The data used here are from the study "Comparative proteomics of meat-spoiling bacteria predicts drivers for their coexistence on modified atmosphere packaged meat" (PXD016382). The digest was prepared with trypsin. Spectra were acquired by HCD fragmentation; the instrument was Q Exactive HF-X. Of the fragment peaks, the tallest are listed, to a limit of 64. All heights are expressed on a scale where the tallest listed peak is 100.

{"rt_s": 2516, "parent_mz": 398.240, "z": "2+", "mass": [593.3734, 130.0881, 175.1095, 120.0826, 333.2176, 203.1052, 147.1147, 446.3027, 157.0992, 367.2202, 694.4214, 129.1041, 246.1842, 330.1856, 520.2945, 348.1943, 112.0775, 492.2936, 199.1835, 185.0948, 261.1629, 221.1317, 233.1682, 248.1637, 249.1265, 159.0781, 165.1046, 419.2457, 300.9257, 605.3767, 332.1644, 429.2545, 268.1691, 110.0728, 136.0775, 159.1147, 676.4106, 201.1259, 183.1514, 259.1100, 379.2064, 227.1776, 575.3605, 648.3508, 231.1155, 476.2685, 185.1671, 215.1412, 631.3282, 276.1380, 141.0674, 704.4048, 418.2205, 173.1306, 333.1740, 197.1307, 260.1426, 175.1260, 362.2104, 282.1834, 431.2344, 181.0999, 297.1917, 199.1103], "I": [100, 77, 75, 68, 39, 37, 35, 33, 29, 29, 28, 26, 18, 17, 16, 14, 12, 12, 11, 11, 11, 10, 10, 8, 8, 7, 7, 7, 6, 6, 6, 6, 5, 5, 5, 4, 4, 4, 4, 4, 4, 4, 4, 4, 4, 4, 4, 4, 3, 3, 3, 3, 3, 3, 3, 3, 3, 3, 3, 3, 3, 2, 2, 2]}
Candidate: TTFLSVK - 99%
Modifications: none
Chemical formula: C37H62N8O11
Backbone bonds with an ion: 6 of 6
Observed mass: 794.465 Da
Order not fixed by the main ion series: none
Ion assignments: Imm-F = 120.0826, y1-H2O = 129.1041, y1-NH3 = 130.0881, y1 = 147.1147, internal LS-CO = 173.1306, a2 = 175.1095, b2-H2O = 185.0948, internal LS = 201.1259, b2 = 203.1052, y4-NH3²⁺ = 215.1412, internal TF-CO = 221.1317, internal TF-H2O = 231.1155, internal FL-CO = 233.1682, y2 = 246.1842, internal TF = 249.1265, internal FL = 261.1629, y5²⁺ = 297.1917, internal FLS-H2O = 330.1856, b3-H2O = 332.1644, y3 = 333.2176, internal FLS = 348.1943, internal TFL = 362.2104, y4 = 446.3027, y5-H2O = 575.3605, y5 = 593.3734, y6-H2O = 676.4106, y6 = 694.4214